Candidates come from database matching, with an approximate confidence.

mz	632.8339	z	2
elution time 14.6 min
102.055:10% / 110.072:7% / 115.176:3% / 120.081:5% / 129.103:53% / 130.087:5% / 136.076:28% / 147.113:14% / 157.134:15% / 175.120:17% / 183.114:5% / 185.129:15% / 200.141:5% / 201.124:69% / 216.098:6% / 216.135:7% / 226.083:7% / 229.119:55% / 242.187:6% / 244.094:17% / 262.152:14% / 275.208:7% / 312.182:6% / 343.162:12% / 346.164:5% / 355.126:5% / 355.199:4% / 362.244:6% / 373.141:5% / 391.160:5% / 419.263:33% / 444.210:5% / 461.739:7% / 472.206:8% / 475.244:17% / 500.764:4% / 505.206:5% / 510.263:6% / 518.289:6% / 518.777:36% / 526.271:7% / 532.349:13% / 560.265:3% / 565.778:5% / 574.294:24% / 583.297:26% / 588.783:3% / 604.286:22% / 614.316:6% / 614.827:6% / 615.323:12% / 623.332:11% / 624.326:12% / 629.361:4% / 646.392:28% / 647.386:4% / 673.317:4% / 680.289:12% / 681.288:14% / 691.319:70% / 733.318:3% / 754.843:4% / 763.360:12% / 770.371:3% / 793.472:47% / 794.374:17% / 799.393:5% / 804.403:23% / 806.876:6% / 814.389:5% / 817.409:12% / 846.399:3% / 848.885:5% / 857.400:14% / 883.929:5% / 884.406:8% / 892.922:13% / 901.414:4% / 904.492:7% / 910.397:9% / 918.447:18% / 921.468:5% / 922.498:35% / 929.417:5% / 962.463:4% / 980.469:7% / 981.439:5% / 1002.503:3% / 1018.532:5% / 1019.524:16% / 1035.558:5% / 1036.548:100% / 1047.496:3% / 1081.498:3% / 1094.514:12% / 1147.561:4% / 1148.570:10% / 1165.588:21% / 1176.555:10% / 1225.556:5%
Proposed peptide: VENEFNIGSKK
Confidence: 0.99
Lower-ranked matches: nothing close
Error: +5.8 ppm | Share of listed intensity explained: 51% | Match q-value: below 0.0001 | From protein: Isoleucine--tRNA ligase (ileS, Q6LX78) | Neutral mass: 1263.653 Da | Order not fixed by the main ion series: none
Identified fragments: [(102.055, "imm(E)"), (120.081, "imm(F)"), (129.103, "y1-H2O"), (130.087, "y1-NH3"), (147.113, "y1"), (201.124, "a2"), (216.098, "int EN-CO"), (216.135, "int SK"), (226.083, "int EN-H2O"), (229.119, "b2"), (244.094, "int EN"), (275.208, "y2"), (343.162, "b3"), (362.244, "y3"), (391.160, "int NEF"), (419.263, "y4"), (444.210, "a4"), (472.206, "b4"), (505.206, "int NEFN"), (510.263, "y9-NH3++"), (518.777, "y9++"), (532.349, "y5"), (574.294, "y10-H2O++"), (583.297, "y10++"), (624.326, "prec-NH3++"), (629.361, "y6-NH3"), (646.392, "y6"), (733.318, "b6"), (846.399, "b7"), (904.492, "y8-H2O"), (922.498, "y8"), (1018.532, "y9-H2O"), (1019.524, "y9-NH3"), (1036.548, "y9"), (1148.570, "y10-NH3"), (1165.588, "y10")]
Probably mixed in: IATSKGDGSYNLSEYHR (3+, m/z 633.31): y1 175.120, b2 185.129, y2 312.182, y3 475.244, y4 604.286, y5 691.319, y6 804.403, b9 817.409, y7 918.447, b10 980.469, b11 1094.514

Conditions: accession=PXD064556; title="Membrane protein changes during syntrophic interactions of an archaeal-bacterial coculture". Species in the dataset: Nitratidesulfovibrio vulgaris str. Hildenborough and Methanococcus maripaludis S2. Recorded for this sample: material: whole cells; medium: CCMA medium, anaerobic, 37 °C; time: stationary phase. For digestion, trypsin was used. MS/MS on Orbitrap Exploris 480, fragmentation by HCD.